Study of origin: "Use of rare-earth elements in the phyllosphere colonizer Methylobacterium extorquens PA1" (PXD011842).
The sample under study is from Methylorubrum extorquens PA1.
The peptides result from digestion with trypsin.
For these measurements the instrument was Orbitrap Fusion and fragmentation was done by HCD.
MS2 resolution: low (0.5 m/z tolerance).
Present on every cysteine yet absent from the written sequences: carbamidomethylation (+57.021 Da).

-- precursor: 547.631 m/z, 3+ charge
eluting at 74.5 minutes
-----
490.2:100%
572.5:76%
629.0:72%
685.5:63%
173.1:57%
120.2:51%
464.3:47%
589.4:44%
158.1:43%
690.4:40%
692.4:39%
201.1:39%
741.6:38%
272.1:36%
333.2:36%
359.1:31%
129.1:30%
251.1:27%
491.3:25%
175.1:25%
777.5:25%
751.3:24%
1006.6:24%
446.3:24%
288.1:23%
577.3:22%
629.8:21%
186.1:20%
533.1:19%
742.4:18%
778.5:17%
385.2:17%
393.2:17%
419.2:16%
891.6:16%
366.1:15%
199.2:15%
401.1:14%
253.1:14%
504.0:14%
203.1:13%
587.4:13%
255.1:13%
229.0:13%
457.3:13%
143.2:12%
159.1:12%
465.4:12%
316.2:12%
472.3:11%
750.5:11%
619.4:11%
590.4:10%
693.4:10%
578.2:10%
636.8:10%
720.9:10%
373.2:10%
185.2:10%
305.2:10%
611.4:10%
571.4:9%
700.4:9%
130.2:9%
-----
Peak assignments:
175.1,y_1 +R
393.2,y_3 +FA
464.3,y_4 +A
577.3,y_5 +L
692.4,y_6 +D
891.6,y_8 +AK
1006.6,y_9 +D
504.0,y_9^2
572.5,y_10^2 +H
629.0,y_11^2 +L
685.5,y_12^2 +I
272.1,b_2 +[Carbamyl]-DI
385.2,b_3 +I
750.5,b_6 +LHD
533.1,b_9^2 +AKD
589.4,b_10^2 +L
446.3,y_8^2 or y_4-H2O
120.2,imm(F)
465.4,y_4+i
578.2,y_5+i
693.4,y_6+i
Candidates, best first:
* [Carbamyl]-DIILHDAKDLAFAR	0.85
Modifications: carbamylation on the N-terminus
Monoisotopic mass: 1639.8682 Da
Explained intensity: 42%
Bond coverage: 10 of 13
Source protein: Glycine--tRNA ligase beta subunit (glyS, B7KUK7)
Protein positions: 226-239
Taxon: Methylorubrum extorquens
Measured neutral mass: 1639.871 Da
Order taken from the database: D1-I2, A7-K8, F12-A13